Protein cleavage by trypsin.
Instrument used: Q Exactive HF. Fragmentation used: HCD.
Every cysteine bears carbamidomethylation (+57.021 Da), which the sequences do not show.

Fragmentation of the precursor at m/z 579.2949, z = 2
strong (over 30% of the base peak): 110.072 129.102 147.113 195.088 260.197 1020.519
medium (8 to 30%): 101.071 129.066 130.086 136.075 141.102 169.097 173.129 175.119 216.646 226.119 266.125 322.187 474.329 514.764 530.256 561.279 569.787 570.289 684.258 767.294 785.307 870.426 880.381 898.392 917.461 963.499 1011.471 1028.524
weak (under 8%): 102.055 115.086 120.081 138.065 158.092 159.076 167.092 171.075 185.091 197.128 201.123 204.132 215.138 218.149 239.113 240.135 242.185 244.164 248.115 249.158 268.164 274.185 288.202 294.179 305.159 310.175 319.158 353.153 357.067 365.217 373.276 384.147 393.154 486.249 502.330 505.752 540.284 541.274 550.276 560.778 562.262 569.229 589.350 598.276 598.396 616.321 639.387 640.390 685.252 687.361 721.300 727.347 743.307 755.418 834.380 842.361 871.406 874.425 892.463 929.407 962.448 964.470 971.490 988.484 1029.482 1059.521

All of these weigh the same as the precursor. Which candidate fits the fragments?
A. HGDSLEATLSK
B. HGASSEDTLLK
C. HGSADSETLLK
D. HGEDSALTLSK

Best fit: B
A count of matched b and y ions gives 5 for A, 17 for B, 13 for C and 5 for D.

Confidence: secure
Matched peaks: 101.071 internal GA-28, 102.055 immonium E, 110.072 immonium H, 129.066 internal GA, 129.102 y1-18, 130.086 y1-17, 147.113 y1, 159.076 internal AS, 167.092 a2, 195.088 b2, 197.128 internal TL-18, 215.138 internal TL, 242.185 y2-18, 248.115 b3-18, 260.197 y2, 266.125 b3, 353.153 b4, 373.276 y3, 384.147 b8-18^2+, 393.154 b8^2+, 474.329 y4, 569.229 b6, 570.289 p-18^2+, 589.350 y5, 684.258 b7, 767.294 b8-18, 785.307 b8, 880.381 b9-18, 892.463 y8, 898.392 b9, 963.499 y9, 1011.471 b10, 1020.519 y10